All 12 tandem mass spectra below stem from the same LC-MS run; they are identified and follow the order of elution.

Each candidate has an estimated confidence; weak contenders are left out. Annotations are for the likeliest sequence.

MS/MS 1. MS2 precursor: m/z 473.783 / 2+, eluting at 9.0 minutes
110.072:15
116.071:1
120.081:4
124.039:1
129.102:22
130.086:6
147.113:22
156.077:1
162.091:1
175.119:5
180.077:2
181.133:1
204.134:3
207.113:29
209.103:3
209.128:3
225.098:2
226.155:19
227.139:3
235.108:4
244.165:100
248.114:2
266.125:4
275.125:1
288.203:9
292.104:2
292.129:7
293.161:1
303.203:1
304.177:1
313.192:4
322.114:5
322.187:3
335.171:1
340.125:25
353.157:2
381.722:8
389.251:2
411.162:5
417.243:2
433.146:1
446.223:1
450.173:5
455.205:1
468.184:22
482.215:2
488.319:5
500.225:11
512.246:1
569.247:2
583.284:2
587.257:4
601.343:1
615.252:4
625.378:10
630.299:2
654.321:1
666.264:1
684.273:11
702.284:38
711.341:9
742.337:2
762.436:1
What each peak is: 175.119: y1 +R | 389.251: y3 +LT | 488.319: y4 +V | 625.378: y5 +H | 313.192: y5++ | 762.436: y6 +H | 381.722: y6++ | 417.243: y7++ +A | 322.187: b3 +LAH | 304.177: b3-H2O | 110.072: imm(H)
Peptide candidates: {"LAHHVLTR": "strong"}
Likely co-fragmented peptide: SFGAHSDPK/2 at m/z 473.23, with 147.113: y1 | 235.108: b2 | 244.165: y2 | 292.129: b3 | 446.223: y4 | 500.225: b5 | 583.284: y5 | 587.257: b6 | 654.321: y6 | 702.284: b7 | 711.341: y7

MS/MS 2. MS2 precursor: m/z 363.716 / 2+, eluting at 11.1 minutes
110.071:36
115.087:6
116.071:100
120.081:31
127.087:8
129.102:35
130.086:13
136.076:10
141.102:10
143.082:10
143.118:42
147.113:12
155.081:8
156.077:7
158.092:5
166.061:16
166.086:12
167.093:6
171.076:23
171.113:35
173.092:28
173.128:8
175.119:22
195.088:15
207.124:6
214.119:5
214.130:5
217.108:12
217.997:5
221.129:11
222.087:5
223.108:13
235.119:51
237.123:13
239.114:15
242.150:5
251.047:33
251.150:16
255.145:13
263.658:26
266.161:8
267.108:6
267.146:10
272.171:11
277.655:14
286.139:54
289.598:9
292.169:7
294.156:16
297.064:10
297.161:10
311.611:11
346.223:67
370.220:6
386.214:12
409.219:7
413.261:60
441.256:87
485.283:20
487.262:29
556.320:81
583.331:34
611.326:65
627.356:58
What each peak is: 175.119: y1 +R | 272.171: y2 +P | 386.214: y3 +N | 485.283: y4 +V | 556.320: y5 +A | 627.356: y6 +A | 171.113: b2 +VA | 242.150: b3 +A | 158.092: y1-NH3 | 255.145: y2-NH3 | 143.118: a2
Peptide candidates: {"VAAVNPR": "very strong"}

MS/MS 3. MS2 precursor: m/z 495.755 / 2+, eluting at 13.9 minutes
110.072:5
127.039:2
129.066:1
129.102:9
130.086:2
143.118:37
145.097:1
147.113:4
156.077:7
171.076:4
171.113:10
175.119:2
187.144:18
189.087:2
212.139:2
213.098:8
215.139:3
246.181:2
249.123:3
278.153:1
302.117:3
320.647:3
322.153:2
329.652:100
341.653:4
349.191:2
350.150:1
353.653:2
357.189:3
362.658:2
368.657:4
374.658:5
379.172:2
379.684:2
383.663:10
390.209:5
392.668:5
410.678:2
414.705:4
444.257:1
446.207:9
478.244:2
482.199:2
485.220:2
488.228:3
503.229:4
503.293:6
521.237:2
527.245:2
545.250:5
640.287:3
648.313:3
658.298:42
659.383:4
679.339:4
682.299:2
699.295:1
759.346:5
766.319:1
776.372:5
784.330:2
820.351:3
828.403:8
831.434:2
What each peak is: 147.113: y1 +K | 278.153: y2 +M | 349.191: y3 +A | 648.313: y6 +NNA | 776.372: y7 +Q | 215.139: b2 +TL | 129.102: y1-H2O | 130.086: y1-NH3 | 759.346: y7-NH3 | 187.144: a2
Peptide candidates: {"TLQNNAAMK": "strong"}

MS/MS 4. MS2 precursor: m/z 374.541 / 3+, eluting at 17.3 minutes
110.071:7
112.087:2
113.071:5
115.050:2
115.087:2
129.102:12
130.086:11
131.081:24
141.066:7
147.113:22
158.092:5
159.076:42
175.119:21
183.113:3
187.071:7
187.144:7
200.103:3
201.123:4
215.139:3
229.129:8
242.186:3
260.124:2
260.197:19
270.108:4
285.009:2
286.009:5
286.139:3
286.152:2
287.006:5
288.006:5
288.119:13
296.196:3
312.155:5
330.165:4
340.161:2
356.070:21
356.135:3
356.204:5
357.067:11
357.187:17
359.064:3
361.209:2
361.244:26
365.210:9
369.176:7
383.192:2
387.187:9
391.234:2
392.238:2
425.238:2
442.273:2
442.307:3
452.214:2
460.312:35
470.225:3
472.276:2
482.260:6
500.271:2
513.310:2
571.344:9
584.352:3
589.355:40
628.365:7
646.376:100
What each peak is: 175.119: y1 +R | 442.273: y4 +PVA | 513.310: y5 +A | 584.352: y6 +A | 361.209: y7++ +H | 215.139: b2 +TL | 158.092: y1-NH3 | 229.129: y2-NH3 | 383.192: b4-H2O | 187.144: a2 | 110.071: imm(H) | 112.087: imm(R-NH3)
Peptide candidates: {"TLEGHAAPVAR": "strong"}
Likely co-fragmented peptide: TGEVTLK/2 at m/z 374.22, with 147.113: y1 | 159.076: b2 | 260.197: y2 | 288.119: b3 | 361.244: y3 | 387.187: b4 | 460.312: y4 | 589.355: y5 | 646.376: y6

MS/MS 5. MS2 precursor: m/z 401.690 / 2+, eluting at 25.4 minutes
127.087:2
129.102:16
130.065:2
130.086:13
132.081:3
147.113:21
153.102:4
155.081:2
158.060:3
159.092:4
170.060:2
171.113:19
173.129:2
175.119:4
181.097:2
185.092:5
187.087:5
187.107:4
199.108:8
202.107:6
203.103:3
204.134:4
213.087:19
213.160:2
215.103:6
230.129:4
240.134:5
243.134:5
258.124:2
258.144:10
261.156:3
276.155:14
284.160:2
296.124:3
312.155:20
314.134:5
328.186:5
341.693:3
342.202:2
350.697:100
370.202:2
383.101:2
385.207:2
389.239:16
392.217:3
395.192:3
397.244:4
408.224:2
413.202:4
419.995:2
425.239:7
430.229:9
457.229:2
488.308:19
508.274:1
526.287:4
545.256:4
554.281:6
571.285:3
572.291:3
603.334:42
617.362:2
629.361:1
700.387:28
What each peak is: 147.113: y1 +K | 204.134: y2 +G | 430.229: y4 +PE | 545.256: y5 +D | 258.124: b2 +AW | 129.102: y1-H2O | 130.086: y1-NH3 | 187.107: y2-NH3 | 413.202: y4-NH3 | 230.129: a2 | 159.092: imm(W)
Peptide candidates: {"AWDPEGK": "strong"}
Likely co-fragmented peptide: TPDVLEK/2 at m/z 401.22, with 199.108: b2 | 276.155: y2 | 314.134: b3 | 389.239: y3 | 488.308: y4 | 526.287: b5 | 603.334: y5 | 700.387: y6

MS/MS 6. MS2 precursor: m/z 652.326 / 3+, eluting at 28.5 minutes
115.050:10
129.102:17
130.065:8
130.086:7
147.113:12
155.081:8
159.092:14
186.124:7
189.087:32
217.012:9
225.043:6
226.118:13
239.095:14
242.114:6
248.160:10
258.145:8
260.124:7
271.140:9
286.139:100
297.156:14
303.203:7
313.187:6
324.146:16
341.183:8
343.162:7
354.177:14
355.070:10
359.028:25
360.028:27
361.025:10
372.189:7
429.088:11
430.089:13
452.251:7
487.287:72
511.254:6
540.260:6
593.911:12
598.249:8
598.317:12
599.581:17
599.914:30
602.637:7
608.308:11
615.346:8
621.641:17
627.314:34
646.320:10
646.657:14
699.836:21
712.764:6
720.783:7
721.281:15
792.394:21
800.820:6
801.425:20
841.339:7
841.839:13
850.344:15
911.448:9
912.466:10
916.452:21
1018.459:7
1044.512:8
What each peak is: 147.113: y1 +K | 303.203: y3 +GV | 487.287: y5 +PS | 615.346: y6 +Q | 801.425: y7 +W | 916.452: y8 +D | 1044.512: y9 +Q | 699.836: y12++ +PQE | 792.394: y14++ +GK | 372.189: b2 +EK[GG] | 129.102: y1-H2O | 130.086: y1-NH3 | 598.317: y6-NH3 | 354.177: b2-H2O | 511.254: b8-H2O++ | 646.320: precursor-H2O+++ | 646.657: precursor-NH3+++ | 242.114: int PSG | 341.183: int PSGV | 598.249: int PQEQD | 159.092: imm(W)
Peptide candidates: {"EK[GG]GKPQEQDWQPSGVK": "very strong"}

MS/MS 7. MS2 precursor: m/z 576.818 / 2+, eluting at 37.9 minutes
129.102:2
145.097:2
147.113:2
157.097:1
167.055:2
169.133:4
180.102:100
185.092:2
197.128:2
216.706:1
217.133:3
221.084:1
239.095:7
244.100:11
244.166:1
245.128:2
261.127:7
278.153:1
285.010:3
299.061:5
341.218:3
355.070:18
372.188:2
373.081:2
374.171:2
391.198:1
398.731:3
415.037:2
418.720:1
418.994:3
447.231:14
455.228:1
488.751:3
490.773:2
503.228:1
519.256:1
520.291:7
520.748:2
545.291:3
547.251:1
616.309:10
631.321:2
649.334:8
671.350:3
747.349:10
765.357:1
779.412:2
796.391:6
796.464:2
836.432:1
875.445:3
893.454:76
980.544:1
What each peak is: 147.113: y1 +K | 244.166: y2 +P | 341.218: y3 +P | 796.464: y8 | 398.731: y8++ | 980.544: y10 +PS | 490.773: y10++ | 129.102: y1-H2O | 145.097: a2
Peptide candidates: {"TAPSPSSLAPPK": "strong"}

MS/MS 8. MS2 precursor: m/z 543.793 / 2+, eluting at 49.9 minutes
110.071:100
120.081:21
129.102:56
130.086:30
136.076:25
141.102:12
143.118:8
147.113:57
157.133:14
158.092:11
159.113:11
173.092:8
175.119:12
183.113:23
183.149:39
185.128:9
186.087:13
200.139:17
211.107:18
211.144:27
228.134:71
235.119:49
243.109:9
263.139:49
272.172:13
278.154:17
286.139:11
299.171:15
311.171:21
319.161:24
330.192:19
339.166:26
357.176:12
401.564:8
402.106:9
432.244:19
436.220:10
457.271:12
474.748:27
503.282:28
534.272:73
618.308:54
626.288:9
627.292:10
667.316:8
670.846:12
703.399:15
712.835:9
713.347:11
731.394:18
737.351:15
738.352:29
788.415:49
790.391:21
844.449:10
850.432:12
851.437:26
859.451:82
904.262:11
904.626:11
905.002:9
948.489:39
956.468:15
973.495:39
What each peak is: 147.113: y1 +K | 319.161: y3 +GD | 432.244: y4 +L | 503.282: y5 +A | 618.308: y6 +D | 731.394: y7 +I | 788.415: y8 +G | 859.451: y9 +A | 973.495: y10 +N | 228.134: b2 +IN | 299.171: b3 +A | 129.102: y1-H2O | 130.086: y1-NH3 | 956.468: y10-NH3 | 211.107: b2-NH3 | 339.166: b4-NH3 | 200.139: a2 | 243.109: int NAG | 286.139: int GID | 357.176: int AGID
Peptide candidates: {"INAGIDALGDK": "very strong"}

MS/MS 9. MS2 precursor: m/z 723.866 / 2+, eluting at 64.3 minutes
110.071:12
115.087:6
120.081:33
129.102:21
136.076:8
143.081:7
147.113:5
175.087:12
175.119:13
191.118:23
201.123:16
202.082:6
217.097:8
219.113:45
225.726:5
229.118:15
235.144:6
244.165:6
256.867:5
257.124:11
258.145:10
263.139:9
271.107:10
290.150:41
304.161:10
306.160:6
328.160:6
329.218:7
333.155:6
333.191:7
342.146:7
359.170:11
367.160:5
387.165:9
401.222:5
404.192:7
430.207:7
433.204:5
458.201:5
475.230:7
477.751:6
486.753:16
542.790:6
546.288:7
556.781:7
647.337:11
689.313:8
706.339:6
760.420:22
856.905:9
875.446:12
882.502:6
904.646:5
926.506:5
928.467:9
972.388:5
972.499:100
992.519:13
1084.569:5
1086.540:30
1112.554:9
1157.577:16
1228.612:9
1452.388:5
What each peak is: 175.119: y1 +R | 304.161: y2 +E | 433.204: y3 +E | 546.288: y4 +L | 647.337: y5 +T | 760.420: y6 +L | 875.446: y7 +D | 972.499: y8 +P | 486.753: y8++ | 1086.540: y9 +N | 1157.577: y10 +A | 1228.612: y11 +A | 219.113: b2 +FA | 290.150: b3 +A | 475.230: b5 +AN | 477.751: y8-H2O++ | 458.201: b5-NH3 | 191.118: a2 | 115.087: int AA-CO | 143.081: int AA | 201.123: int DL-CO | 229.118: int DL | 257.124: int AAN | 328.160: int AAAN | 120.081: imm(F)
Peptide candidates: {"FAAANPDLTLEER": "very strong"}

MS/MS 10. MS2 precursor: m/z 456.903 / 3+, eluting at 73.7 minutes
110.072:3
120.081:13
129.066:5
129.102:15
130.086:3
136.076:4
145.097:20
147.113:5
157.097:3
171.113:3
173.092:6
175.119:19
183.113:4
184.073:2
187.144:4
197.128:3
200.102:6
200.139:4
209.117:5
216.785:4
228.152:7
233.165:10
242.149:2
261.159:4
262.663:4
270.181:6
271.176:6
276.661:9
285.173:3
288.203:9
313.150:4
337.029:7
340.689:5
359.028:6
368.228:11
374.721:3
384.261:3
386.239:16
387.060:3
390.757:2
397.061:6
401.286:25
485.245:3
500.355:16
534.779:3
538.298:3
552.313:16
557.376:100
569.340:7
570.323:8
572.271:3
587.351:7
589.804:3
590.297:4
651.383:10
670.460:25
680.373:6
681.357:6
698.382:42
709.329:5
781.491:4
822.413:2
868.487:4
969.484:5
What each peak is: 147.113: y1 +K | 572.271: y4 +DFY | 709.329: y5 +H | 822.413: y6 +L | 969.484: y7 +F | 485.245: y7++ | 534.779: y8++ +V | 173.092: b2 +TA | 129.102: y1-H2O | 130.086: y1-NH3 | 589.804: y9-H2O++ | 590.297: y9-NH3++ | 145.097: a2 | 110.072: imm(H) | 120.081: imm(F) | 136.076: imm(Y)
Peptide candidates: {"TAQVFLHDFYK": "strong"}

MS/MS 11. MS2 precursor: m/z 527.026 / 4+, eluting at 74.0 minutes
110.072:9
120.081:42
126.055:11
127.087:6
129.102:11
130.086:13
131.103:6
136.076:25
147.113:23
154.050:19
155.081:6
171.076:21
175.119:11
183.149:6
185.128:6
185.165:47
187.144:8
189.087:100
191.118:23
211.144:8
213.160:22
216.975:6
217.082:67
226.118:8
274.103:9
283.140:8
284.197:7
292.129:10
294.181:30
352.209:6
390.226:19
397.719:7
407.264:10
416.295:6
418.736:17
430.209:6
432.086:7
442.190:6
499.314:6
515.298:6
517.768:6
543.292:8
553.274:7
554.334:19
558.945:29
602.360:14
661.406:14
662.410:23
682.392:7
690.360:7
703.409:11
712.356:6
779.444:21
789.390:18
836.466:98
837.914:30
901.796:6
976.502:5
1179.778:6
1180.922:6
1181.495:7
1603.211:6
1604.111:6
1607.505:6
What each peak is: 175.119: y1 +R | 416.295: y3 +IK | 602.360: y5 +GE | 703.409: y6 +T | 352.209: y6++ | 976.502: y9 +DSA | 712.356: y12++ +HFY | 789.390: y14++ +PG | 837.914: y15++ +P | 558.945: y15+++ | 213.160: b2 +VI | 284.197: b3 +A | 682.392: b7 | 185.165: a2 | 110.072: imm(H) | 120.081: imm(F) | 136.076: imm(Y)
Peptide candidates: {"VIAFPPGHFYDSATGEIKR": "very strong"}
Likely co-fragmented peptide: SEGPQFLFK/2 at m/z 526.77, with 147.113: y1 | 217.082: b2 | 274.103: b3 | 294.181: y2 | 407.264: y3 | 554.334: y4 | 779.444: y6 | 836.466: y7

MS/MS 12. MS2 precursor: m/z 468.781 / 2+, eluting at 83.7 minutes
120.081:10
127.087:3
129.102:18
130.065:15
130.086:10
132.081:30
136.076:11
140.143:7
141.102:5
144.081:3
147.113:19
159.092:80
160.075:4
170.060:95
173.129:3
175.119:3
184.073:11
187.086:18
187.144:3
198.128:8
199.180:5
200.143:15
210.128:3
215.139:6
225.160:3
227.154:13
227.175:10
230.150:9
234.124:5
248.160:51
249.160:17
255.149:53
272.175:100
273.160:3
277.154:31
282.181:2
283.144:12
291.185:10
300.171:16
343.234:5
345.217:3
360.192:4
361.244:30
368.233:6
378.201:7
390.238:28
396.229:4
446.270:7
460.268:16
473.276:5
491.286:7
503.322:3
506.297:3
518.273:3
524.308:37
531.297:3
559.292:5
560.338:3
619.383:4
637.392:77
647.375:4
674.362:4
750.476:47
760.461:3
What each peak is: 147.113: y1 +K | 248.160: y2 +T | 361.244: y3 +L | 524.308: y4 +Y | 637.392: y5 +I | 750.476: y6 +I | 300.171: b2 +WI | 129.102: y1-H2O | 130.086: y1-NH3 | 230.150: y2-H2O | 343.234: y3-H2O | 506.297: y4-H2O | 619.383: y5-H2O | 272.175: a2 | 460.268: precursor-NH3++ | 187.144: int LT-CO | 199.180: int II-CO | 215.139: int LT | 227.175: int II | 249.160: int IY-CO | 277.154: int IY | 360.192: int YLT-H2O | 378.201: int YLT | 390.238: int IIY | 491.286: int IYLT | 503.322: int IIYL | 136.076: imm(Y) | 159.092: imm(W)
Peptide candidates: {"WIIYLTK": "very strong"}

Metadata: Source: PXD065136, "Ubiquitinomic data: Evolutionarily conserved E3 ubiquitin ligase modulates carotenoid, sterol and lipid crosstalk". The material is from Phaffia rhodozyma. The peptides come from proteins digested with trypsin. Instrument and fragmentation method: Q Exactive HF-X, HCD.